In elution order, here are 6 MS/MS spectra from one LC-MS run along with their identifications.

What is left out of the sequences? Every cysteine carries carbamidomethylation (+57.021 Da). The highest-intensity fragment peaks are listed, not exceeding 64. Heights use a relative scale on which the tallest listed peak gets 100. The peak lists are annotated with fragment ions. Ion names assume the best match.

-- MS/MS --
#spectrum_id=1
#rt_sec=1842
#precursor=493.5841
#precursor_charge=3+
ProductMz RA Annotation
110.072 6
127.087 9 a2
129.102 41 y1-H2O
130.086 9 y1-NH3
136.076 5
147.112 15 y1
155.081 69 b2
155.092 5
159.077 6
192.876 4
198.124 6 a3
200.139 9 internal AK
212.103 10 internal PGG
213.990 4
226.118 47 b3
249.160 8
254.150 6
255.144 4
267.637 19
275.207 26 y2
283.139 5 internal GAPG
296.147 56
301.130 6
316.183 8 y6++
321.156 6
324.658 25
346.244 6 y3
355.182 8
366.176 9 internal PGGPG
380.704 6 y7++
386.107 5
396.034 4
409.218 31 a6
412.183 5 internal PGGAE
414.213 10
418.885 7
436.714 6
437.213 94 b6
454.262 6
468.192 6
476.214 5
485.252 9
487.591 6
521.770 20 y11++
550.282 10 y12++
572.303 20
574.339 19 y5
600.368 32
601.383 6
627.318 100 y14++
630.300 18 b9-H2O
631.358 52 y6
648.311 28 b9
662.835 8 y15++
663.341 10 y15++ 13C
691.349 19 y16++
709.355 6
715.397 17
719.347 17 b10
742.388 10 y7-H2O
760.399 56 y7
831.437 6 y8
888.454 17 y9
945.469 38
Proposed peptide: PGAPGGPGGAEGPMAKK - 99%

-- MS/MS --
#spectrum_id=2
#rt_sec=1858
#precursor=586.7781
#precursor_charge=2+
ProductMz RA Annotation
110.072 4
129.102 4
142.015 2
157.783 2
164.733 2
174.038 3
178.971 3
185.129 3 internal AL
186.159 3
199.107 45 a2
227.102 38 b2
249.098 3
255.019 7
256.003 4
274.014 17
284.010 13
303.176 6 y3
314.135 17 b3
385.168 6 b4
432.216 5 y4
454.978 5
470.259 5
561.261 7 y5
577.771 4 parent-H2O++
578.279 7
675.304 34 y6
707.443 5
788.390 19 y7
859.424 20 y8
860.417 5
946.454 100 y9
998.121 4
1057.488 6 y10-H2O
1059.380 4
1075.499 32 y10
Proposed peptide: PESALNEEAGR - 99%

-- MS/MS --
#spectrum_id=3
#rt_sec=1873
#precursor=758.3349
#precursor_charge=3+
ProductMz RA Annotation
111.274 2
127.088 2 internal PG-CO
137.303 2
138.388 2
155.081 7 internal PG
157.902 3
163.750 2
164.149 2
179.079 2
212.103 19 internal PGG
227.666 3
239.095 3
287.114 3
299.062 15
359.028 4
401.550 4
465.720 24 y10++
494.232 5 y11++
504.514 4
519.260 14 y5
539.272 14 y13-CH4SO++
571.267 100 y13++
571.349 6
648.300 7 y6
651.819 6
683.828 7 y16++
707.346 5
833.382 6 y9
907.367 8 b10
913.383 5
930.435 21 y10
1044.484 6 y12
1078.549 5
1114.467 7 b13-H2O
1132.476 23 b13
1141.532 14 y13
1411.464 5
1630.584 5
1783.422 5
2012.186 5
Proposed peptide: ASGTEASSTDPGAPGGPGGAEGPM(+15.99)AK - 90%

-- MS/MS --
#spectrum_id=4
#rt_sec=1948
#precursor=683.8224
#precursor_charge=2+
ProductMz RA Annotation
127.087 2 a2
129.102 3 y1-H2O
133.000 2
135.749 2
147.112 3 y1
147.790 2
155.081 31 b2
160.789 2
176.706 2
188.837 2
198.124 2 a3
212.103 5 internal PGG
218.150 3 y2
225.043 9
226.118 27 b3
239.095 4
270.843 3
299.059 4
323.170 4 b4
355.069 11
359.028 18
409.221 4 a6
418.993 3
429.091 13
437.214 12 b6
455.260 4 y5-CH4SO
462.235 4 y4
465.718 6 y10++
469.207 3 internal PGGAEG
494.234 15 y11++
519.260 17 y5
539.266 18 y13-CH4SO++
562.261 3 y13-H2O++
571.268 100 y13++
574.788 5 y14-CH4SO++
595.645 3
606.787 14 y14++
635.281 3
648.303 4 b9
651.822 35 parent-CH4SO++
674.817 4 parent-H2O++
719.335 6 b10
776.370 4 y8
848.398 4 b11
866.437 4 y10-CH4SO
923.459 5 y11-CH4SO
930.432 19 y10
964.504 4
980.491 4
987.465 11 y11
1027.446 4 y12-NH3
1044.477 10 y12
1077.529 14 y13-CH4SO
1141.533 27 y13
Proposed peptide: PGAPGGPGGAEGPM(+15.99)AK - 99%

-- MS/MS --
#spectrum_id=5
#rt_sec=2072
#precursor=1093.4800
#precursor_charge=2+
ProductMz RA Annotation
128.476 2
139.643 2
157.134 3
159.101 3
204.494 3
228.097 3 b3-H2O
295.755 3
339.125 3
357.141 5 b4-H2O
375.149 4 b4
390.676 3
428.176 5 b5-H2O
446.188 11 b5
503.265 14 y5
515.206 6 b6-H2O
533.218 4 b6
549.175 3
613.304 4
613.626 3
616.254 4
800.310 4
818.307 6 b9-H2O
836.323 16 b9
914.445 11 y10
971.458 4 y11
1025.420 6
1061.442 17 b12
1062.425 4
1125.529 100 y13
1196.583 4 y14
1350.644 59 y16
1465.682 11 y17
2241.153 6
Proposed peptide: SGTEASSTDPGAPGGPGGAEGPMAK - 90%

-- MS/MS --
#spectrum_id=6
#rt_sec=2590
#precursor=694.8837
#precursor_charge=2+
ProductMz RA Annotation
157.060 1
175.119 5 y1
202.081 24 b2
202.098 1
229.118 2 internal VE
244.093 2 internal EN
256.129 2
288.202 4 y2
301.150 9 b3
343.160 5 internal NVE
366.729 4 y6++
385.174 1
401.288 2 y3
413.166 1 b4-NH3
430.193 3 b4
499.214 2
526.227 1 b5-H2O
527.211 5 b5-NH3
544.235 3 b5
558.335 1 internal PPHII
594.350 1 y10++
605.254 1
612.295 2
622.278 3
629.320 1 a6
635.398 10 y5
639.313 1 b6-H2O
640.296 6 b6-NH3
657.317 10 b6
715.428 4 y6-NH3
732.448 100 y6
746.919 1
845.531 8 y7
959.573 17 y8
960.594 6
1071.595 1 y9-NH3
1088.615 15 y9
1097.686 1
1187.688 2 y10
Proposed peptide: SNVENLPPHIIR - 99%

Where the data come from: The biological source of the sample is Homo sapiens. Which fragmentation method? HCD.